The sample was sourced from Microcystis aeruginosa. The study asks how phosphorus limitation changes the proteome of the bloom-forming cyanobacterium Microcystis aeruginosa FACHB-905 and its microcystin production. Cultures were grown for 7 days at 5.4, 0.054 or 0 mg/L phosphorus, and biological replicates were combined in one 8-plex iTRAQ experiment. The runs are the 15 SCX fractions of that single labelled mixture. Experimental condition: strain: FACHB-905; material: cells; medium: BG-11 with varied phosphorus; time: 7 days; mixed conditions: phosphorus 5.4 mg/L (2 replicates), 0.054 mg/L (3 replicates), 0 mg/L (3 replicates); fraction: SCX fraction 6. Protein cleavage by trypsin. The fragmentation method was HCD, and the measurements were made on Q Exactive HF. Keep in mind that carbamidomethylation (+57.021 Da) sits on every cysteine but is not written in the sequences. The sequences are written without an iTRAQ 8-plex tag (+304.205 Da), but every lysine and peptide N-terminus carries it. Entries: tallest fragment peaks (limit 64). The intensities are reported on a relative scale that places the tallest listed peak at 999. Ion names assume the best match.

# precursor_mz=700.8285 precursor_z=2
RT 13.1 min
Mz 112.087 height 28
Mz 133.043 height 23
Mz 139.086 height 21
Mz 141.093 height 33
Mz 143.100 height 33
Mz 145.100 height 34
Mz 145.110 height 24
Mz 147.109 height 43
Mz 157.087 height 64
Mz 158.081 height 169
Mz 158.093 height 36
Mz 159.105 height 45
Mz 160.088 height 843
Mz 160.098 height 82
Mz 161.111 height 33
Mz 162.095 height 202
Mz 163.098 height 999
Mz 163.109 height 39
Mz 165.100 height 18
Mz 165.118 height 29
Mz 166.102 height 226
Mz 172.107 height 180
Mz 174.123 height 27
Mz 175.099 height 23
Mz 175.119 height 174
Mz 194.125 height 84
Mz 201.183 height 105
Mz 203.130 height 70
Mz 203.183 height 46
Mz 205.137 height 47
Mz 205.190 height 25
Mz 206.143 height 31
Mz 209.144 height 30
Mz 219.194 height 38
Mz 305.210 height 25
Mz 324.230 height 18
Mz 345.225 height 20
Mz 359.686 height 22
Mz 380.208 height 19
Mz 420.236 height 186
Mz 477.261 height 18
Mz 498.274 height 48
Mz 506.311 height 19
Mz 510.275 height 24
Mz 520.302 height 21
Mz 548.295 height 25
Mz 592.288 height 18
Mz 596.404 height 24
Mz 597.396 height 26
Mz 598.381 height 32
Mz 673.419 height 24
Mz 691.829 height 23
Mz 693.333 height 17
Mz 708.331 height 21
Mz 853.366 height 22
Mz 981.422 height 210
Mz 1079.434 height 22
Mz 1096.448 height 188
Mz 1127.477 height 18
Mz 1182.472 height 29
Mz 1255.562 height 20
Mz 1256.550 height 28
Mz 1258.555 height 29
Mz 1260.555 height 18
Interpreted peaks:
981.422	y9+
420.236	b1+
175.119	y1+
158.093	y1-NH3+
112.087	imm R-NH3
548.295	b3+
305.210	tag ion
133.043	imm C(cam)
691.829	precursor-H2O++
853.366	y7+
708.331	b4+
520.302	a3+
345.225	y3+
1127.477	b8+
592.288	y5+
477.261	b2+
693.333	y6+
Best hit: N[Deamidated]GACTSCAVR, probability 0.99
PTMs: deamidation on N1 | Calculated mass: 1399.6491 Da | Mass error: -4.7 ppm | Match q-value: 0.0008 | Protein match: Ferredoxin (fdx, B0JR76) | Organism: Microcystis aeruginosa | Order not shown by the fragments: S6-C7